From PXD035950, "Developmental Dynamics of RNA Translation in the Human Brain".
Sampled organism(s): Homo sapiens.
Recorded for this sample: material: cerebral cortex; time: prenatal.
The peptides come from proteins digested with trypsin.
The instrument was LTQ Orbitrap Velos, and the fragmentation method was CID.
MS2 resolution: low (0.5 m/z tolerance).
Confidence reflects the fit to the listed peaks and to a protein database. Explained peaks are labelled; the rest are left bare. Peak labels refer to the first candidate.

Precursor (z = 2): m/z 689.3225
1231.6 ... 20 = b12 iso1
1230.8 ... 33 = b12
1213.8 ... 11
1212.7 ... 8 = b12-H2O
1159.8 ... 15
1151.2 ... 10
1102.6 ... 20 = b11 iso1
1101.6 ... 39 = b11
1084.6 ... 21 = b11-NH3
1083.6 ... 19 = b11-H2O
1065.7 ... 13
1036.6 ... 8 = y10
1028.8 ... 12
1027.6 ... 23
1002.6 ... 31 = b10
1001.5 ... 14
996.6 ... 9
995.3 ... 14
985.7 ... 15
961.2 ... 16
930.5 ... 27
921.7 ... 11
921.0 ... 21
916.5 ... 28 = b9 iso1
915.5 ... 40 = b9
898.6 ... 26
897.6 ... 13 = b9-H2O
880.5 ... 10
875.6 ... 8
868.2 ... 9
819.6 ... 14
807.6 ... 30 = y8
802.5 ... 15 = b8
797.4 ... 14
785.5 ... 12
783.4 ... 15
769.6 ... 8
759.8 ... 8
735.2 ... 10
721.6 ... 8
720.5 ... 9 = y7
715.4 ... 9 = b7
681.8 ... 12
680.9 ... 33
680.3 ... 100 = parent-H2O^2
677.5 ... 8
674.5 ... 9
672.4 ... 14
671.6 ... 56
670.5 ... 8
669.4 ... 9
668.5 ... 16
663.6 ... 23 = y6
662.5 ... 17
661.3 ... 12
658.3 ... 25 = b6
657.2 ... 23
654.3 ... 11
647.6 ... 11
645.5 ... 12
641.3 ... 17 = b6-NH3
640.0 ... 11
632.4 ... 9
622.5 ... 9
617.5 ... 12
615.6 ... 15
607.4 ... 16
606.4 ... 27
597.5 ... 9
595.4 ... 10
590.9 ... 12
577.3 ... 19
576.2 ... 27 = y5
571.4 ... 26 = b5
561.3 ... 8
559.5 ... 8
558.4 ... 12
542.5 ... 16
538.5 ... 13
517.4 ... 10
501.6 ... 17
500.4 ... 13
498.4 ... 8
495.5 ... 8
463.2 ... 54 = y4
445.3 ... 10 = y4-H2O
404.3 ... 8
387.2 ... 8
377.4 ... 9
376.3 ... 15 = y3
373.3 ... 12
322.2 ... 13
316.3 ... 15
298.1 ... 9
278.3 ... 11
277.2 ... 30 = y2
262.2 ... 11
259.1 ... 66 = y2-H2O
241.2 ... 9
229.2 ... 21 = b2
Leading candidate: LDLDNSGSLSVEE
Match confidence: 0.99
Could also be: none found
Elemental formula: C56H92N14O26
Error: -0.2 ppm
Matched intensity: 44%
Protein: Calcineurin subunit B type 1 (PPP3R1, P63098)
Position in protein: 30-42
Protein's organism: Homo sapiens
Termini: one end was not made by the enzyme